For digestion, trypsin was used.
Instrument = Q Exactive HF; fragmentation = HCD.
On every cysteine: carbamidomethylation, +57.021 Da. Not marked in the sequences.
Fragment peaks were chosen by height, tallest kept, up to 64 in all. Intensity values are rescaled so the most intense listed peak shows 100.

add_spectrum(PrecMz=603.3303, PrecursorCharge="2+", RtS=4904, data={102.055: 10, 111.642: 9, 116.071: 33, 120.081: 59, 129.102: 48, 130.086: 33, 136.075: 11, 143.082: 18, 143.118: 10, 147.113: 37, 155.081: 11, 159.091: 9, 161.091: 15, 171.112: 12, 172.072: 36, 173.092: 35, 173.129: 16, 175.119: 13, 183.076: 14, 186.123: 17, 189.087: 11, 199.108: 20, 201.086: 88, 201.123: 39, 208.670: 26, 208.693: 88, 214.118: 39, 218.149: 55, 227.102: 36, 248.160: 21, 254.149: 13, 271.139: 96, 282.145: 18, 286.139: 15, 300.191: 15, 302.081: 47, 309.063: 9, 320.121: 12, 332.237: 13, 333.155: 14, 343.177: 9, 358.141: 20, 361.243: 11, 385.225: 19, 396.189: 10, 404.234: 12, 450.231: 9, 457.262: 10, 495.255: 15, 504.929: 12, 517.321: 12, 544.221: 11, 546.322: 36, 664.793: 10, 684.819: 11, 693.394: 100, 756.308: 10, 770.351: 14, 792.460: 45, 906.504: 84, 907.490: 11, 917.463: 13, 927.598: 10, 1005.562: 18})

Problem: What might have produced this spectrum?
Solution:
  EAVNVFNAITK	99%

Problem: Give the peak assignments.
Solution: a1 at 102.055, Imm-F at 120.081, y1-H2O at 129.102, y1-NH3 at 130.086, y1 at 147.113, a2 at 173.092, b2-H2O at 183.076, b2 at 201.086, y2 at 248.160, b3-H2O at 282.145, internal FNA at 333.155, y3 at 361.243, b4-H2O at 396.189, b5-H2O at 495.255, y5 at 546.322, y6 at 693.394, y7 at 792.460, y8 at 906.504, y9 at 1005.562

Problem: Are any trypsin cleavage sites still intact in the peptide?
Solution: None present.

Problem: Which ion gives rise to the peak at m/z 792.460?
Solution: You are looking at y7 at m/z 792.460, which corresponds to the last 7 residues (VFNAITK), charge 1+.

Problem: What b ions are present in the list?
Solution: b2.